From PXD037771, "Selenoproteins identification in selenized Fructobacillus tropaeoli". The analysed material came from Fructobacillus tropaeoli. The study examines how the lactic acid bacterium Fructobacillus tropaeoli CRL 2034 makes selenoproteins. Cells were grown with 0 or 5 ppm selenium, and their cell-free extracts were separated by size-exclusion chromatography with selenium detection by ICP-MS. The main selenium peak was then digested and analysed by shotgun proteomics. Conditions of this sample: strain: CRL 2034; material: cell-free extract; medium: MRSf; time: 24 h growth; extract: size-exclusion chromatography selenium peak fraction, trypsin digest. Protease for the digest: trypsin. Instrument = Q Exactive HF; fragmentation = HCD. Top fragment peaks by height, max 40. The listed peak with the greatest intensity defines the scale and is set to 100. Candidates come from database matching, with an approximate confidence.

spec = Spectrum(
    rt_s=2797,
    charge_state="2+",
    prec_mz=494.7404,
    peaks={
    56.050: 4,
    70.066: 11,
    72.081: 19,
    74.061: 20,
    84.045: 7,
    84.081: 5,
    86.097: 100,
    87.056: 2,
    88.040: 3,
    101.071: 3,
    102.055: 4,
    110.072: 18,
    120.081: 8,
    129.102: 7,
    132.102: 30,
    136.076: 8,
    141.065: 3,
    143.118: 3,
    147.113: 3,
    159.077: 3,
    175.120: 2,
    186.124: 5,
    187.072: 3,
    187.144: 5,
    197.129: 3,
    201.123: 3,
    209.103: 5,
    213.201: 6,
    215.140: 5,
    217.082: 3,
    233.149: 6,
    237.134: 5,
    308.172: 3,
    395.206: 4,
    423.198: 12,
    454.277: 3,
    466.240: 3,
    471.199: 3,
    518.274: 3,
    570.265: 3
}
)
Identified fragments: 132.10 is y1 +L; 233.15 is y2 +T; 187.07 is b2 +AD; 423.20 is b4 +VH; 215.14 is y2-H2O; 159.08 is a2; 395.21 is a4; 209.10 is internal HA; 217.08 is internal DT; 237.13 is internal VH; 308.17 is internal VHA; 471.20 is internal HAFD; 72.08 is Imm-V; 74.06 is Imm-T; 86.10 is Imm-L/I; 88.04 is Imm-D; 110.07 is Imm-H; 120.08 is Imm-F
What it could be: {"ADVHAFDTL": "strong, 95%"}
Modifications: none
Precursor error: +0.1 ppm
Share of listed intensity explained: 72%
Cleavages seen: 4 of 8
Peptide ends: one end was not made by the enzyme